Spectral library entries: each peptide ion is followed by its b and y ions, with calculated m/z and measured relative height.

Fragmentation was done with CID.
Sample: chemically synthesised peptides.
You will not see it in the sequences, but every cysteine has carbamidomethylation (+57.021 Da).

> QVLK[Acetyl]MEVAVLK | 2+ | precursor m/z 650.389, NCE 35
228.134	3	b2
260.197	15	y2
341.218	15	b3
359.265	10	y3
430.302	17	y4
480.283	23	y8²⁺
511.324	4	b4
520.794	1	b9²⁺
529.371	13	y5
536.825	47	y9²⁺
586.360	1	y10²⁺
658.413	28	y6
771.407	3	b6
789.454	100	y7
870.475	2	b7
941.512	3	b8
959.559	18	y8
1040.581	6	b9
1072.643	25	y9
1153.665	3	b10

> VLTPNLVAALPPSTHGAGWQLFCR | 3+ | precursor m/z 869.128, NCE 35
314.207	3	b3
525.303	2	b5
638.387	3	b6
723.361	1	y5
737.456	7	b7
758.859	5	y13²⁺
807.386	100	y14²⁺
808.493	22	b8
879.530	2	b9
899.446	15	y16²⁺
934.965	47	y17²⁺
966.461	1	y7
984.499	29	y18²⁺
992.614	9	b10
1041.041	4	y19²⁺
1089.667	1	b11
1094.520	2	y9
1098.063	8	y20²⁺
1146.589	48	y21²⁺
1197.113	23	y22²⁺
1613.764	2	y14

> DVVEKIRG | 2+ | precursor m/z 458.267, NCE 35
215.103	29	b2
232.140	6	y2
237.163	2	y4²⁺
301.685	3	y5²⁺
314.171	11	b3
342.700	2	b6²⁺
345.224	22	y3
351.219	100	y6²⁺
400.753	45	y7²⁺
420.751	12	b7²⁺
443.214	5	b4
473.319	40	y4
602.362	64	y5
684.393	4	b6
701.430	45	y6

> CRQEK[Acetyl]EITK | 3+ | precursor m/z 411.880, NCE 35
147.113	17	y1
159.073	1	b2²⁺
181.126	2	y3²⁺
223.102	9	b3²⁺
248.160	28	y2
287.624	23	b4²⁺
317.139	17	b2
330.700	19	y5²⁺
361.245	46	y3
372.677	92	b5²⁺
395.221	10	y6²⁺
437.198	41	b6²⁺
445.198	21	b3
459.251	8	y7²⁺
490.287	100	y4
493.740	11	b7²⁺
537.301	10	y8²⁺
544.264	36	b8²⁺
574.240	25	b4
660.393	30	y5
744.346	7	b5
789.435	5	y6
873.388	10	b6
986.472	1	b7